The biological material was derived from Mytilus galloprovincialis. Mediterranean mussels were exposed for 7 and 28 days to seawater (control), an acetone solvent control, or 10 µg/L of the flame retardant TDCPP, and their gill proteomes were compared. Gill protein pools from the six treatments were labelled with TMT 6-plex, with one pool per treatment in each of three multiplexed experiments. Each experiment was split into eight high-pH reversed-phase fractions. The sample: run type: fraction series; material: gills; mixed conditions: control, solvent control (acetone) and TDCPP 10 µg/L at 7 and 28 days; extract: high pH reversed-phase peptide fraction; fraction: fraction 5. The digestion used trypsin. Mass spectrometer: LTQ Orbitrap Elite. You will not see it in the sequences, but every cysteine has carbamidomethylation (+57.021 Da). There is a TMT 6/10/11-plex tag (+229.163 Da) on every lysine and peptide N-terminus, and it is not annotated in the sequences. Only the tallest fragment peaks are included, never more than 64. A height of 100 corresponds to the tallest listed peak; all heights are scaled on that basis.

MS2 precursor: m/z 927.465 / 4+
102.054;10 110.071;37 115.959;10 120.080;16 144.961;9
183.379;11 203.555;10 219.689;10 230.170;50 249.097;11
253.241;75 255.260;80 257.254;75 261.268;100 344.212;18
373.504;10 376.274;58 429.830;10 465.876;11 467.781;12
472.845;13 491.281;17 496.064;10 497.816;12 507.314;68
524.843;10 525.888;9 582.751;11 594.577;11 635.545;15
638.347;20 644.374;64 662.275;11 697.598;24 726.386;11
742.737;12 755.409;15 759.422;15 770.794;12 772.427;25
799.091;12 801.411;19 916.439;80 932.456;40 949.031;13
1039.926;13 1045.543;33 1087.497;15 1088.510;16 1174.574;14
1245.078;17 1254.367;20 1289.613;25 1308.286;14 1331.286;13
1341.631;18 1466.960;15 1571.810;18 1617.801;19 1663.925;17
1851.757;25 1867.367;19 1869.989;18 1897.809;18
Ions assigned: 916.439 b5, 507.314 y2, 644.374 y3, 376.274 y1, 230.170 whole tag, 932.456 y5, 110.071 immonium H, 1045.543 y6, 1289.613 y8, 772.427 y4, 638.347 b3, 801.411 b4, 344.212 b1, 491.281 b2, 120.080 immonium F, 1087.497 b7, 755.409 y4-17, 1174.574 y7, 102.054 immonium E
First choice: NFFYDGNTLKDVSEETVDELCQHMK (99%)
Modifications: only the fixed ones; Molecular formula: C154[13C]12H255N36[15N]3O52S2; Theoretical neutral mass: 3705.8263 Da; Share of listed intensity explained: 41%; Protein match: Uncharacterized protein (MGAL_10B075831, A0A8B6FBQ4); Residues: 26-50; Neutral mass: 3705.831 Da; Order not shown by the fragments: G6-N7, T8-V17